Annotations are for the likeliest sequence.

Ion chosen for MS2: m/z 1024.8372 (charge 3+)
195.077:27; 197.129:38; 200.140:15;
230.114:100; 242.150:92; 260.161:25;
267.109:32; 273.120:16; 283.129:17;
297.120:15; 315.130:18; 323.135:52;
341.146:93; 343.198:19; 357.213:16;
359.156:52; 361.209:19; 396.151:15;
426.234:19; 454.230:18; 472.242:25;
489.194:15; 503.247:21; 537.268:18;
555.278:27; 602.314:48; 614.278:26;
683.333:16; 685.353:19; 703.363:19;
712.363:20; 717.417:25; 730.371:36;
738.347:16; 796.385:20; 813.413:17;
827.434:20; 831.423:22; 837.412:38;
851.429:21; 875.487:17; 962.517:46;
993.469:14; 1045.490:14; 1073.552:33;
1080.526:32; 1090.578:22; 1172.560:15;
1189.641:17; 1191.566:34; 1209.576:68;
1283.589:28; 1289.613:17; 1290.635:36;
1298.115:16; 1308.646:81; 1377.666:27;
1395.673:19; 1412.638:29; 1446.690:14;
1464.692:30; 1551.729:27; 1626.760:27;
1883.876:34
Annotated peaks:
y2 +QL: 260.161
y3 +T: 361.209
y6 +KEV: 717.417
y8 +SA: 875.487
y9 +S: 962.517
y10 +Q: 1090.578
y11 +V: 1189.641
b3 +ETQ: 359.156
b4 +I: 472.242
b9: 1080.526
b10 +E: 1209.576
b11 +V: 1308.646
b12 +S: 1395.673
b15 +SSG: 1626.760
b17 +QE: 1883.876
y2-H2O: 242.150
y3-H2O: 343.198
y10-NH3: 1073.552
b3-H2O: 341.146
b4-H2O: 454.230
b5-H2O: 555.278
b6-H2O: 683.333
b10-H2O: 1191.566
b11-H2O: 1290.635
b12-H2O: 1377.666
b13-H2O: 1464.692
b14-H2O: 1551.729
b24-H2O(2+): 1298.115
int. AK: 200.140
int. TQ: 230.114
int. EH: 267.109
int. SGQ: 273.120
int. GQE-H2O: 297.120
int. GQE: 315.130
int. KEV: 357.213
int. EHE: 396.151
Suggested sequence: ETQITQIEHEVSSSGQEVQSSAKEVTQL [99%]
Elemental formula: C127H210N36O52; Bonds covered: 14 of 27; Order taken from the database: E1-Q3, T5-H9, S13-G15, Q16-E17, S21-A22, K23-V25, Q27-L28

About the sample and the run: Source species: Caenorhabditis elegans. Sample details: strain: syp-4::ha(ie29); gfp::cosa-1(meIs8); genotype: HA-tagged SYP-4, GFP-tagged COSA-1; material: meiotic nuclei from germline; time: young adult (48 hours after L1); medium: peptone-enriched nematode growth medium with E. coli OP50; treatment: bait: anti-HA antibody (SYP-4::HA); extract: anti-HA immunoprecipitation, in-gel digestion. Peptides were produced with chymotrypsin as the protease.